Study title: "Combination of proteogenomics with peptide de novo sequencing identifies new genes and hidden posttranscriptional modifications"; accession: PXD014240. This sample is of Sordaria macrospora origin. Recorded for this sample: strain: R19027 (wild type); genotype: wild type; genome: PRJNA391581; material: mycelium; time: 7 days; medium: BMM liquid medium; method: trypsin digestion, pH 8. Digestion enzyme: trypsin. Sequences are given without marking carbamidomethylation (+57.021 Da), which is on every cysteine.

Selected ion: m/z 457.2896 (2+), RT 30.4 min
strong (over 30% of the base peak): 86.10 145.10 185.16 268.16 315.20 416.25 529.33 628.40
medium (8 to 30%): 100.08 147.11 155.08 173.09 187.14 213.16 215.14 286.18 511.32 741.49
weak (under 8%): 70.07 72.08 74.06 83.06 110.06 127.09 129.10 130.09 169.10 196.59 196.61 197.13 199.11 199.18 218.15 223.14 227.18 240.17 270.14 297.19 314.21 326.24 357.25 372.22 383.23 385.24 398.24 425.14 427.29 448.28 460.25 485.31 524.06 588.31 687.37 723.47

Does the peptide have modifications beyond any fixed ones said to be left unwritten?
None.

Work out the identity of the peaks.
147.11 = y1 +K | 218.15 = y2 +A | 315.20 = y3 +P | 416.25 = y4 +T | 529.33 = y5 +I | 628.40 = y6 +V | 741.49 = y7 +L | 173.09 = b2 +AT | 286.18 = b3 +L | 385.24 = b4 +V | 129.10 = y1-H2O | 130.09 = y1-NH3 | 297.19 = y3-H2O | 398.24 = y4-H2O | 511.32 = y5-H2O | 155.08 = b2-H2O | 268.16 = b3-H2O | 145.10 = a2 | 357.25 = a4 | 448.28 = parent-H2O++ | 169.10 = int. PA | 185.16 = int. LV-CO | 187.14 = int. TL-CO | 197.13 = int. TL-H2O | 199.11 = int. TP | 213.16 = int. LV | 215.14 = int. TL | 270.14 = int. TPA | 314.21 = int. TLV | 326.24 = int. LVI | 383.23 = int. ITPA | 427.29 = int. TLVI | 70.07 = imm P | 72.08 = imm V | 74.06 = imm T | 86.10 = imm L/I

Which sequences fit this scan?
ATLVITPAK
Reliability: 0.99

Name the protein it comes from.
Minor extracellular protease vpr (SMACR_06677, A0A8S8ZWB8), residues 662 to 670.

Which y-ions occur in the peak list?
y1, y2, y3, y4, y5, y6 and y7.

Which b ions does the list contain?
b2, b3 and b4.

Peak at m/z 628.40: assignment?
m/z 628.40: y6, the last 6 residues (VITPAK), charge 1+.